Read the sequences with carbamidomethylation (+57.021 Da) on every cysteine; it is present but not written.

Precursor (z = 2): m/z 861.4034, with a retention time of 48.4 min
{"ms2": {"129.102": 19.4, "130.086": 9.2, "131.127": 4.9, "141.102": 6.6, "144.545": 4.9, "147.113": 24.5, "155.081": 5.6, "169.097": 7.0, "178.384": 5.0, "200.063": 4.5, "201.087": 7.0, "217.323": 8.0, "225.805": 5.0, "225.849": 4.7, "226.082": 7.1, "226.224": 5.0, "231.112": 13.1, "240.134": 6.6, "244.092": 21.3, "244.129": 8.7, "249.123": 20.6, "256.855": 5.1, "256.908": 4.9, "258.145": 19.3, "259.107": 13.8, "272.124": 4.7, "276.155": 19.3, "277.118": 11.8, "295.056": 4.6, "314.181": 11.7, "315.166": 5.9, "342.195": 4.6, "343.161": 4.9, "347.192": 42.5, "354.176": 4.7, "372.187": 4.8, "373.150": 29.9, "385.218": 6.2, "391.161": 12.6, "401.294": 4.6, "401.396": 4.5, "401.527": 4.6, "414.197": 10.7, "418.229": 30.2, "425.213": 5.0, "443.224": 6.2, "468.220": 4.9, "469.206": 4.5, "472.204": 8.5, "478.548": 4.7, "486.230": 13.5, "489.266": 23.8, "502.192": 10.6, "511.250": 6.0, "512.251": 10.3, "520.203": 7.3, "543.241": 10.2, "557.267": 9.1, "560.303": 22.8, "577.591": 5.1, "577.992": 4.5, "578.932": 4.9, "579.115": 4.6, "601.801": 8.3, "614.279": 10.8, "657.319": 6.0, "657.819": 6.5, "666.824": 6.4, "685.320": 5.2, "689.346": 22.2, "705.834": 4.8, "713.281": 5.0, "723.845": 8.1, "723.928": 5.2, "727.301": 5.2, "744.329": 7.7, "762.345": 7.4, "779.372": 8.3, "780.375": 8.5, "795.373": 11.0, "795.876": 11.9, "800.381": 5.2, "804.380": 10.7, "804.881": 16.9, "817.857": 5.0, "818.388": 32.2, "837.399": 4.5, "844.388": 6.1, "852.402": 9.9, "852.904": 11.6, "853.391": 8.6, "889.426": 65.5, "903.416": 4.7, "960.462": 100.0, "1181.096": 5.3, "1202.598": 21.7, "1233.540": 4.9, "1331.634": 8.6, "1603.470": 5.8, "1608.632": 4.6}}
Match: EFNEK[GG]AAEEAAAAEK
Chance of being right: 0.99
Not ruled out: none in contention
Modifications: a diglycine remnant of ubiquitin on K5; Elemental formula: C72H112N20O29; Error: +1.1 ppm; Explained intensity: 67%; Cleavages seen: 13 of 14; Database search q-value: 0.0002; Observed mass: 1720.792 Da; Order not shown by the fragments: E1-F2
Marked peaks:
| m/z | ion |
|---|---|
| 147.113 | y1 |
| 276.155 | y2 |
| 347.192 | y3 |
| 418.229 | y4 |
| 489.266 | y5 |
| 560.303 | y6 |
| 689.346 | y7 |
| 818.388 | y8 |
| 889.426 | y9 |
| 960.462 | y10 |
| 1202.598 | y11 |
| 601.801 | y11^2 |
| 1331.634 | y12 |
| 277.118 | b2 |
| 391.161 | b3 |
| 520.203 | b4 |
| 762.345 | b5 |
| 1233.540 | b10 |
| 129.102 | y1-18 |
| 130.086 | y1-17 |
| 258.145 | y2-18 |
| 800.381 | y8-18 |
| 657.319 | y12-18^2 |
| 259.107 | b2-18 |
| 373.150 | b3-18 |
| 502.192 | b4-18 |
| 744.329 | b5-18 |
| 249.123 | a2 |
| 852.402 | precursor-18^2 |
| 201.087 | int. AE |
| 226.082 | int. NE-18 |
| 244.092 | int. NE |
| 272.124 | int. AAE |
| 314.181 | int. K[GG]A |
| 343.161 | int. EAAA |
| 354.176 | int. EK[GG]-18 |
| 372.187 | int. EK[GG] |
| 385.218 | int. K[GG]AA |
| 425.213 | int. EK[GG]A-18 |
| 443.224 | int. EK[GG]A |
| 468.220 | int. NEK[GG]-18 |
| 486.230 | int. NEK[GG] |
| 557.267 | int. NEK[GG]A |
| 657.819 | y12-18^2 M+1 |
| 852.904 | precursor-18^2 M+1 |

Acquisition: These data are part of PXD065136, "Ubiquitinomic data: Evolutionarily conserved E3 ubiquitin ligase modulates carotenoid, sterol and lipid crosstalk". The sample material stems from Phaffia rhodozyma. Experimental condition: strain: CBS 6938; material: cells; time: 12 h culture; extract: K-ε-GG ubiquitin remnant peptide enrichment. Proteolytic enzyme: trypsin. Fragmentation: HCD; instrument: Q Exactive HF-X.